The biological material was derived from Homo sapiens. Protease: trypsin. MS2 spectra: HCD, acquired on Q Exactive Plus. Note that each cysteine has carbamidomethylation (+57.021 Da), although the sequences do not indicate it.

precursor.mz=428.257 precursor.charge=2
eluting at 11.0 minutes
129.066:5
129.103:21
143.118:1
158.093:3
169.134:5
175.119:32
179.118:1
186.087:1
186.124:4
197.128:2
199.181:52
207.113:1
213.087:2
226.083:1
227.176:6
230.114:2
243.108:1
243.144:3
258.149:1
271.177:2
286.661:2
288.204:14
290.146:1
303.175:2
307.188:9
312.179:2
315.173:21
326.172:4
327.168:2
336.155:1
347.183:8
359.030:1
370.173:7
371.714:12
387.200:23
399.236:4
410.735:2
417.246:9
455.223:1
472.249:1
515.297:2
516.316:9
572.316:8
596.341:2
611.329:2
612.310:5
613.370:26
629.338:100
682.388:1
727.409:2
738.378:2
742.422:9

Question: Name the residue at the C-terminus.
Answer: Residue: arginine (R).

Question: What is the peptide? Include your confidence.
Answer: {"NKPVELR": "confident"}

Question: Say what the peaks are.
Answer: y1 175.119 | y2 288.204 | y3 417.246 | y4 516.316 | y5 613.370 | y5^2 307.188 | b2 243.144 | y1-17 158.093 | y2-17 271.177 | y3-18 399.236 | y5-17 596.341 | int. PVE 326.172

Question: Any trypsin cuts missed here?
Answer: No site was missed.